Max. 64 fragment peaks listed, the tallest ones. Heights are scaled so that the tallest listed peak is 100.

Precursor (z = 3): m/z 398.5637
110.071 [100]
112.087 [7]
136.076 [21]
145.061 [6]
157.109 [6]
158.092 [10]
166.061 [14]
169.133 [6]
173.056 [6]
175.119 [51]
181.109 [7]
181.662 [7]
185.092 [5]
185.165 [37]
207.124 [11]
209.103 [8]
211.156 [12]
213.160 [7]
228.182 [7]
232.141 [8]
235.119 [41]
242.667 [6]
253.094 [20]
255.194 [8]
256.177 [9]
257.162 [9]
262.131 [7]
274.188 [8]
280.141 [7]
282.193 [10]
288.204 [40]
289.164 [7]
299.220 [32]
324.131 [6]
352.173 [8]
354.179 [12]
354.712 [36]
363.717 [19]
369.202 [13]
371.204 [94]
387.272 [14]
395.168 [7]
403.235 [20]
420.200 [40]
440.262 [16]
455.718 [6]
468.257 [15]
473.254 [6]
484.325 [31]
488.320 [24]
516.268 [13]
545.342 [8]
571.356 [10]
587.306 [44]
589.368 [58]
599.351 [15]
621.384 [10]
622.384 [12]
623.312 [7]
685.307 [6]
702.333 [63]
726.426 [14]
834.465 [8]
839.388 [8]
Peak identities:
Imm-H 110.071
Imm-R-NH3 112.087
y1-H2O 157.109
y1-NH3 158.092
y1 175.119
internal PH-CO 207.124
a2 228.182
internal PH 235.119
b2 256.177
y2-NH3 257.162
y2 274.188
b3-NH3 354.179
y6-H2O++ 354.712
y6++ 363.717
b3 371.204
y3 387.272
y7-H2O++ 403.235
a4 440.262
b4 468.257
y4 488.320
y5-H2O 571.356
b5-H2O 587.306
y5 589.368
y6 726.426
Assignment: RVDPHTTLVR (confidence 0.99)
Modified residues: none; Molecular formula: C51H88N18O15; Error: +1.4 ppm; Matched intensity: 54%; Cleavages seen: 8 of 9; Source protein: Neutral ceramidase (Rv0669c, O06769); Location: 178-187; Organism: Mycobacterium tuberculosis
Likely also present: LVAAHDAFHGR (3+), giving b2 213.160, y2 232.141, y3 369.202, y4 516.268, y6 702.333, y7 839.388

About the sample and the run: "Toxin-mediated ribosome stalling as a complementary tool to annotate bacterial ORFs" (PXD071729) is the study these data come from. The biological source of the sample is Mycobacterium tuberculosis H37Rv. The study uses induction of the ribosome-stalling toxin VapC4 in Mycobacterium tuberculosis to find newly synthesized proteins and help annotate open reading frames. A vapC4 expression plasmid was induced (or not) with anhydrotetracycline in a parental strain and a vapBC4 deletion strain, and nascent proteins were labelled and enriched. Proteins were cut into peptides with trypsin. The spectra were recorded on Orbitrap Eclipse.